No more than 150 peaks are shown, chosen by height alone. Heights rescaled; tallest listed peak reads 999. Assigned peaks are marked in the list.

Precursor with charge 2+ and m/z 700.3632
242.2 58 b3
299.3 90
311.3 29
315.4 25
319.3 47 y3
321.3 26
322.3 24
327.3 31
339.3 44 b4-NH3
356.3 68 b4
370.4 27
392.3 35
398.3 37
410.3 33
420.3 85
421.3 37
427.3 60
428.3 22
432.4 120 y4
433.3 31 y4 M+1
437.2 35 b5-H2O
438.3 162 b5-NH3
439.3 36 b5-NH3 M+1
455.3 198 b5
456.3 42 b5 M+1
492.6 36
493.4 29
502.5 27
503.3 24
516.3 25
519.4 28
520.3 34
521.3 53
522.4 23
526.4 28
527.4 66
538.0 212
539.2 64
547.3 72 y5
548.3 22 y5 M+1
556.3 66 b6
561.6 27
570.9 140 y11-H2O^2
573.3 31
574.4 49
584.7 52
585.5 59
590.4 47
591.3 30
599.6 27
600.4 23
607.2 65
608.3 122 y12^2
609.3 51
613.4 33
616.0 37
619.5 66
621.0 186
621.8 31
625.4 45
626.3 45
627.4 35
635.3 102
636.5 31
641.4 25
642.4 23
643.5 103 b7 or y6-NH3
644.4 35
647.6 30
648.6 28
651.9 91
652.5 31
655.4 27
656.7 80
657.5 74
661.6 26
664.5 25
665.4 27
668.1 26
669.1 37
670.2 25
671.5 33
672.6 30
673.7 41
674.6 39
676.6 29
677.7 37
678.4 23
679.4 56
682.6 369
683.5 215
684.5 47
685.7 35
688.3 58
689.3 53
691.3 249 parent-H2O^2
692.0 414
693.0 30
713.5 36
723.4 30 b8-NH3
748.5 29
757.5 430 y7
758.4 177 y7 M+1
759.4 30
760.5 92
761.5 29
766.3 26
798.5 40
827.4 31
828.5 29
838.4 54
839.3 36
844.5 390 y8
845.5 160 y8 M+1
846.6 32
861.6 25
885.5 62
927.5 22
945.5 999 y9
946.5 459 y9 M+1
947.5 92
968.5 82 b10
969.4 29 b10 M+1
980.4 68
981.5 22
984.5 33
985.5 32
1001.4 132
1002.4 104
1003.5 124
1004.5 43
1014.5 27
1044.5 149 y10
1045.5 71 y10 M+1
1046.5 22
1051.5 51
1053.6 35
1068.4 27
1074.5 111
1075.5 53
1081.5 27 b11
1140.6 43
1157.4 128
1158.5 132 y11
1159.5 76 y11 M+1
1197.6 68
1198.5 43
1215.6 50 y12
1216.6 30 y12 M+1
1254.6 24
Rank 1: SPGNVTSPIDLSGR, probability 99%
PTMs: none | Precursor error: +1.1 ppm | Bond coverage: 9 of 13 | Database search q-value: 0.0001 | Precursor neutral mass: 1398.712 Da | Order taken from the database: S1-P2, P8-I9, S12-R14

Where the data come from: The sample analysed here came from Magallana gigas. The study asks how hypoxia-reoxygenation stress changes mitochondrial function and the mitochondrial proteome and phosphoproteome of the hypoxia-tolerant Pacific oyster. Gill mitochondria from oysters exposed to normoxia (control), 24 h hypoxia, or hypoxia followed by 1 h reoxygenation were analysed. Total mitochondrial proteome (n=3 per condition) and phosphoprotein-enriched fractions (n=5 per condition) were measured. Conditions of this sample: material: gill mitochondria; extract: phosphoprotein-enriched mitochondrial proteins. Enzyme: trypsin. Fragmented using CID. Fragment tolerance: 0.5 m/z.